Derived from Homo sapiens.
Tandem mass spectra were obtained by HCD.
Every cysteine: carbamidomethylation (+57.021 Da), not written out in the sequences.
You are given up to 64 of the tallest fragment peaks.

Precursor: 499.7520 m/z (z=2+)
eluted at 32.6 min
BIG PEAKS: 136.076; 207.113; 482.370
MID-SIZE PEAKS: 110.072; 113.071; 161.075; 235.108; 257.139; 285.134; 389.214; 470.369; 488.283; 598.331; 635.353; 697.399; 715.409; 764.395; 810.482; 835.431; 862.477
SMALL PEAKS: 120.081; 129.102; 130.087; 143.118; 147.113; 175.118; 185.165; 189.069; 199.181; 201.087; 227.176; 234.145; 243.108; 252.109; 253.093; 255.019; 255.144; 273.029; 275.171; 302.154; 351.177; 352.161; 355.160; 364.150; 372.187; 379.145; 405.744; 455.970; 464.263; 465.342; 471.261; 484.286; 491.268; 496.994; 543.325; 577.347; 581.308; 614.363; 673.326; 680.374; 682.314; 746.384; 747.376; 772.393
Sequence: YAEFVNQK (confident, 99%)
Formula: C46H67N11O14
Calculated mass: 997.4869 Da
Error: +2.6 ppm
Intensity explained: 43%
Backbone bonds with an ion: 7 of 7
Protein match: PR domain zinc finger protein 10 (PRDM10, Q9NQV6)
Position in protein: 329-336
Protein's organism: Homo sapiens
Measured neutral mass: 997.489 Da
Annotation: {"immonium F": 120.081, "y1-H2O": 129.102, "y1-NH3": 130.087, "immonium Y": 136.076, "y1": 147.113, "internal AE": 201.087, "a2": 207.113, "b2": 235.108, "internal NQ": 243.108, "y2": 275.171, "b3": 364.150, "y3-NH3": 372.187, "y3": 389.214, "y4-NH3": 471.261, "y4": 488.283, "y5": 635.353, "y6-H2O": 746.384, "y6": 764.395, "y7": 835.431}
Probable second peptide in the scan: GMLVNHLSK [z=2] - b2 189.069, y2 234.145, b3 302.154, y4 484.286, y5 598.331, y6 697.399, y7 810.482